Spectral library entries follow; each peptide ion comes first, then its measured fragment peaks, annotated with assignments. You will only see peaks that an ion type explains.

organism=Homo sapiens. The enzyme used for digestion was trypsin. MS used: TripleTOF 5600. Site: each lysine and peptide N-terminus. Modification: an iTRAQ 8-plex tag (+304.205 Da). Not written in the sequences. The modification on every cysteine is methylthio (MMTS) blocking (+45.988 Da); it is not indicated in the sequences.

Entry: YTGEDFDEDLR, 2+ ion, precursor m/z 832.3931
• (175.118, 16.0%) (y1)
• (271.176, 4.9%) (y2-NH3)
• (288.205, 59.4%) (y2)
• (302.099, 3.7%) (GED internal)
• (305.209, 7.4%) (cleaved tag)
• (468.274, 13.3%) (b1)
• (532.269, 11.1%) (y4)
• (569.329, 3.7%) (b2)
• (794.357, 5.0%) (y6)
• (1095.469, 2.5%) (y9)
• (1261.540, 2.5%) (b8)
• (1376.574, 7.4%) (b9)
• (1663.780, 100.0%) (parent)
Match probability: 99%

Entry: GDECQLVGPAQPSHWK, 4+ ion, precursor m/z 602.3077
• (110.072, 18.5%) (imm H)
• (226.119, 10.7%) (GPA internal)
• (305.212, 43.4%) (cleaved tag)
• (354.176, 9.7%) (GPAQ internal)
• (362.230, 25.3%) (b1)
• (451.314, 100.0%) (y1)
• (477.263, 52.8%) (b2)
• (479.781, 13.5%) (y5++)
• (578.309, 12.6%) (a3)
• (606.303, 66.2%) (b3)
• (627.857, 8.8%) (y8++)
• (637.401, 35.6%) (y2)
• (656.360, 21.6%) (y9++)
• (755.294, 24.2%) (b4)
• (861.502, 29.1%) (y4)
• (883.352, 73.1%) (b5)
• (958.534, 24.3%) (y5)
• (996.430, 16.5%) (b6)
• (1410.762, 13.7%) (y10)
Match probability: 99%